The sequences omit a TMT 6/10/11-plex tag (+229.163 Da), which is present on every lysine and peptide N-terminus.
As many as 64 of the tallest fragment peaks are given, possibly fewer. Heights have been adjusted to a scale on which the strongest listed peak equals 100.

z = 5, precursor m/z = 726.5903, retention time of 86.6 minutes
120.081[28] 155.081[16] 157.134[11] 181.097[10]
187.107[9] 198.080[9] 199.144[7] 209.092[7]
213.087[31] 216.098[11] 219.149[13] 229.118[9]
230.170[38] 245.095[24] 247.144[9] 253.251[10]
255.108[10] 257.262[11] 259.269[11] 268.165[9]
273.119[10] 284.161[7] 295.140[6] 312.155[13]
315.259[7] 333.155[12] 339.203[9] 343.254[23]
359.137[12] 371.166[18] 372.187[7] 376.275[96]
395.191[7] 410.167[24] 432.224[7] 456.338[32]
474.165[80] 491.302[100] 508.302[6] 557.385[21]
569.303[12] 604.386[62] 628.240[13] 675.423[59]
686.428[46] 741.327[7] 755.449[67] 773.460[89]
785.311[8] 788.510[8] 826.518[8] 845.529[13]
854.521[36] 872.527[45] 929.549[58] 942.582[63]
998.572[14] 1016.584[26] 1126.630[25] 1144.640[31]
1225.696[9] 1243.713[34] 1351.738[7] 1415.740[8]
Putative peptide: LITESVGSQVVGQFVEPDVPM(ox)NDPGLALDK
Reliability: very strong
Also possible: n/a
Formula: C155[13C]8H264N36[15N]2O52S; Calculated mass: 3627.9112 Da; Mass error: +1.1 ppm; Backbone bonds with an ion: 18 of 29; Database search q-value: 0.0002; From protein: SMP domain-containing protein (KIW84_061670, A0A9D4W6B4); Location: 104-133; Protein's organism: Pisum sativum; Neutral mass: 3627.915 Da; Stretches of unproven order: V11-V19, P20-D23
Fragment ions:
120.081 → imm F
155.081 → int(PG)
187.107 → int(SV)
199.144 → int(VV)
213.087 → int(PD)
216.098 → int(SQ)
219.149 → int(FV-CO)
229.118 → int(VE)
230.170 → tag ion
245.095 → int(PM(ox))
247.144 → int(FV)
255.108 → int(GSQ-H2O)
268.165 → int(PGL)
273.119 → int(GSQ)
312.155 → int(PDV)
315.259 → a1
333.155 → int(GQF)
339.203 → int(PGLA)
343.254 → b1
359.137 → int(PM(ox)N)
372.187 → int(VGSQ)
376.275 → y1
432.224 → int(VGQF)
456.338 → b2
474.165 → int(PM(ox)ND)
491.302 → y2
557.385 → b3
604.386 → y3
628.240 → int(PM(ox)NDPG)
675.423 → y4
686.428 → b4
755.449 → b5-H2O
773.460 → b5
788.510 → y5
845.529 → y6
854.521 → b6-H2O
872.527 → b6
929.549 → b7
942.582 → y7
998.572 → b8-H2O
1016.584 → b8
1126.630 → b9-H2O
1144.640 → b9
1225.696 → b10-H2O
1243.713 → b10
1351.738 → y11-CH4SO
1415.740 → y11

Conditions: In terms of species, the sample is from Lathyrus oleraceus subsp. oleraceus. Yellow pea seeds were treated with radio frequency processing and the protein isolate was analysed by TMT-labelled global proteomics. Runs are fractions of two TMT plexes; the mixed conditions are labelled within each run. Experimental condition: material: seed protein isolate. Enzyme: trypsin. The mass spectrometer was Q Exactive.